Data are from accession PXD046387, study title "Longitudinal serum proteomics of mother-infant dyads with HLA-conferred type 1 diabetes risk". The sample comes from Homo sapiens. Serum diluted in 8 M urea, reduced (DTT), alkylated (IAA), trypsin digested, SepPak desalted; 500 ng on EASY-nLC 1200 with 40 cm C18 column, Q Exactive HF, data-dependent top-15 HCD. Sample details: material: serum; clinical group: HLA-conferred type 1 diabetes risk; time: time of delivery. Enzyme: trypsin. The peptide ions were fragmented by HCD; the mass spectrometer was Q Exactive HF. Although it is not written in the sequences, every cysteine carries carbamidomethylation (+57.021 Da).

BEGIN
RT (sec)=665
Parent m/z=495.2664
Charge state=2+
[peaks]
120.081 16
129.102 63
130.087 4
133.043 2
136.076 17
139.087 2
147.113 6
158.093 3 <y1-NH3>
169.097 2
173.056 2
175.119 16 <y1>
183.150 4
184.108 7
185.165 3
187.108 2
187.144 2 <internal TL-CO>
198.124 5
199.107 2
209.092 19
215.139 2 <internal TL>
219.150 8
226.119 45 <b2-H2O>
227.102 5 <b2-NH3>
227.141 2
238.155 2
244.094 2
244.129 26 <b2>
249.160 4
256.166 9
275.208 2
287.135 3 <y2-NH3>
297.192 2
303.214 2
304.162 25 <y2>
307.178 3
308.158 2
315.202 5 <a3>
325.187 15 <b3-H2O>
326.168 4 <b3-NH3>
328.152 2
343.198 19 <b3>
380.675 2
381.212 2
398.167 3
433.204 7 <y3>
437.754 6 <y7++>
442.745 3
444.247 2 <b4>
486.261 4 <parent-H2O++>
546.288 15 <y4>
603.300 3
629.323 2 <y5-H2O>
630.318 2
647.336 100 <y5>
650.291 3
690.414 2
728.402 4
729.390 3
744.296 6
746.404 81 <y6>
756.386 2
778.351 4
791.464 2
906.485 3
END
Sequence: DKVTLEER [confident]
Modifications: none
Bond coverage: 7 of 7
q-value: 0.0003
From protein: Complement C3 (C3, P01024)
Protein positions: 1525-1532
Protein's organism: Homo sapiens
Precursor neutral mass: 988.518 Da
Peptide ends: one end was not made by the enzyme
Stretches of unproven order: none